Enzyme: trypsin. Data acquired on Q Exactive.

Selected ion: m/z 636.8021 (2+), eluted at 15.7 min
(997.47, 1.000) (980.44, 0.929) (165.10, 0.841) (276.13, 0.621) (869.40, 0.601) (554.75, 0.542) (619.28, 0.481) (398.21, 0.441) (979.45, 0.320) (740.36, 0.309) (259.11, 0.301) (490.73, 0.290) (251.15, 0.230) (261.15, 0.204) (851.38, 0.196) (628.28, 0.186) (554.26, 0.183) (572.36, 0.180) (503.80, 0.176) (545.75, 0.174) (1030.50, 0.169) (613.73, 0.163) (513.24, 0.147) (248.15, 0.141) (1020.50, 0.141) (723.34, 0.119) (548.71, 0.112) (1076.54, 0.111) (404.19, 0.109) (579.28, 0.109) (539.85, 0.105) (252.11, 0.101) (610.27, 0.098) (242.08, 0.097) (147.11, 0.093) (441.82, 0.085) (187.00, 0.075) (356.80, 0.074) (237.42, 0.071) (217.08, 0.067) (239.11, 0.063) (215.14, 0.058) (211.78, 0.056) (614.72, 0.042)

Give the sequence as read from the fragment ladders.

The neutral mass of the precursor (m/z 636.8021, 2+) is 1271.590 Da.

The y series is read from the C-terminus and starts from water plus a proton (19.018):
y1 147.11: +128.09 = K
y2 261.15: +114.04 = N
y3 398.21: +137.06 = H
y4 513.24: +115.03 = D
y6 740.36: +227.12 = a gap that may be A + R, or L/I + N, or Q + V (this step gives no order)
y7 869.40: +129.04 = E
y8 997.47: +128.07 = Q
Remainder from the last y ion to MH+: 275.13 = a gap that may be F + Q, or K + M(+15.99) (this step gives no order)

For the b series, read from the N-terminus and start from a proton (1.007):
b2 276.13: +275.12 = a gap that may be F + Q, or K + M(+15.99) (this step gives no order)
b3 404.19: +128.06 = Q

That gives <gap 275.12>QE<gap 227.12>DHNK; these steps do not settle the rest.

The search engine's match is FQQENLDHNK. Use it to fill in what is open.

275.12 Da is FQ, whose residues add up to 275.127.
227.12 Da is NL, whose residues add up to 227.127.
Peptide mass: 1271.589 Da (calculated).

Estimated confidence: 99%
Marked peaks: 147.11 -> y1; 261.15 -> y2; 398.21 -> y3; 513.24 -> y4; 740.36 -> y6; 869.40 -> y7; 997.47 -> y8; 276.13 -> b2; 404.19 -> b3; 723.34 -> y6-NH3; 979.45 -> y8-H2O; 980.44 -> y8-NH3; 490.73 -> y8-NH3(2+); 554.26 -> y9-H2O(2+); 259.11 -> b2-NH3; 628.28 -> precursor-NH3(2+); 252.11 -> HN internal